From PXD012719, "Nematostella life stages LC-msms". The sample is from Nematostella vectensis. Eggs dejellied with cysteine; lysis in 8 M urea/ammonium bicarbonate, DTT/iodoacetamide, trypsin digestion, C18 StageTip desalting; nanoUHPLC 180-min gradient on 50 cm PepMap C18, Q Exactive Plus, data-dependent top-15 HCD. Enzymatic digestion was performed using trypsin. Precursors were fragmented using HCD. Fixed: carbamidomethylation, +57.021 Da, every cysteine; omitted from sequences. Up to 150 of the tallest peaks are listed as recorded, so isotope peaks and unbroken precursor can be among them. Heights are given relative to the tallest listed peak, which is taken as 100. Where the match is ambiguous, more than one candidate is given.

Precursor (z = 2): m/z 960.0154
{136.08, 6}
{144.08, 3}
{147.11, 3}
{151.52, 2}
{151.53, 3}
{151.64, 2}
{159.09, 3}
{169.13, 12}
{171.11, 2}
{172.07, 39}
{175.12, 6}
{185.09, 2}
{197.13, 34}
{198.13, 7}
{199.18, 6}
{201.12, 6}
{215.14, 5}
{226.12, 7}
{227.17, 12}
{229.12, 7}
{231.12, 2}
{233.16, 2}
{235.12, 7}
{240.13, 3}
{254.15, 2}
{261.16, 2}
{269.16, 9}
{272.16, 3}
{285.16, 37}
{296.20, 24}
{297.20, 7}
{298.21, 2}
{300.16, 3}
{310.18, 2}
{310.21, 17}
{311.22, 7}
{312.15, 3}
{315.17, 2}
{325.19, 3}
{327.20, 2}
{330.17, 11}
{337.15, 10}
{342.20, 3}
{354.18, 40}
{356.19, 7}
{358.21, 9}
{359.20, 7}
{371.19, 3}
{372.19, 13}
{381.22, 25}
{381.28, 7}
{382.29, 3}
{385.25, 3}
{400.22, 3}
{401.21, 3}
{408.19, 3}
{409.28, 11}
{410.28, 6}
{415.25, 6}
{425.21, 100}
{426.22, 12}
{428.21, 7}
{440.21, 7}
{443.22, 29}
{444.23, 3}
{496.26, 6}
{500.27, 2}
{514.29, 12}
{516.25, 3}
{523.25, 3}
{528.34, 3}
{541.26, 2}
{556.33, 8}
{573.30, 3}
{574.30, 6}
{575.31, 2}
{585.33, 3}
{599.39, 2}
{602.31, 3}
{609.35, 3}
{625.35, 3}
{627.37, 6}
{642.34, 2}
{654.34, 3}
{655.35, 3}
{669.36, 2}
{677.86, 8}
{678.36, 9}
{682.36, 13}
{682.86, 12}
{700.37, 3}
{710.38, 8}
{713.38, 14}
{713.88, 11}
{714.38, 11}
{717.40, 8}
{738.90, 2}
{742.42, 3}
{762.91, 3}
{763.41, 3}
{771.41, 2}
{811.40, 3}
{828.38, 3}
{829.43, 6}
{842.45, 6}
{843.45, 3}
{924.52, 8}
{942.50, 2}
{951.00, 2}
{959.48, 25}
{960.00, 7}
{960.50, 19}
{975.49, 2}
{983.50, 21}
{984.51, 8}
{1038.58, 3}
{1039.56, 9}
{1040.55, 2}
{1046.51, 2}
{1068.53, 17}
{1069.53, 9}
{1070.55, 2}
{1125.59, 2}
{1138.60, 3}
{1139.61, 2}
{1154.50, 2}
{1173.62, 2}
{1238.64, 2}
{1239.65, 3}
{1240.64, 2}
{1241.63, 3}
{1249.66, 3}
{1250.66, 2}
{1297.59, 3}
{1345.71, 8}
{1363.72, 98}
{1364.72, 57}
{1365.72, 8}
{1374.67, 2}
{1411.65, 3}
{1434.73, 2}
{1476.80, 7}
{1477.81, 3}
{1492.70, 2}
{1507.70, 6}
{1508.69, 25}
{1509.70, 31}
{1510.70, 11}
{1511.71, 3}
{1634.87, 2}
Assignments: 144.08 -> a1; 147.11 -> y1; 172.07 -> b1; 197.13 -> internal-TI-H2O; 198.13 -> internal-TI-H2O M+1; 201.12 -> internal-LS; 215.14 -> internal-TI; 226.12 -> internal-PQ; 229.12 -> internal-ID; 235.12 -> internal-PH; 254.15 -> internal-LSA-H2O; 272.16 -> internal-LSA; 285.16 -> b2; 312.15 -> internal-DTI-H2O; 325.19 -> internal-PQV; 330.17 -> internal-DTI; 354.18 -> b3-H2O; 372.19 -> b3; 381.22 -> y3; 425.21 -> b4-H2O; 426.22 -> b4-H2O M+1; 440.21 -> internal-PQVD; 443.22 -> b4; 444.23 -> b4 M+1; 496.26 -> y4; 541.26 -> internal-PQVDT; 654.34 -> internal-PQVDTI; 682.36 -> y12++; 682.86 -> y12++ M+1; 710.38 -> y6; 738.90 -> y13++; 924.52 -> y8; 951.00 -> precursor-H2O++; 1138.60 -> y10; 1139.61 -> y10 M+1; 1249.66 -> y11-NH3; 1250.66 -> y11-NH3 M+1; 1345.71 -> y12-H2O; 1363.72 -> y12; 1364.72 -> y12 M+1; 1365.72 -> y12 M+2; 1476.80 -> y13; 1477.81 -> y13 M+1; 1634.87 -> y15
Best candidate: (carb)-QLSAIPQVDTITIDPHK
Estimated confidence: probable, 90%
Modified residues: carbamylation on the N-terminus
Mass error: +0.1 ppm
Intensity explained: 51%
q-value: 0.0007
Source protein: Uncharacterized protein (NEMVEDRAFT_v1g70038, A7S7J2)
Position in protein: 413-429
Species: Nematostella vectensis
Observed mass: 1918.016 Da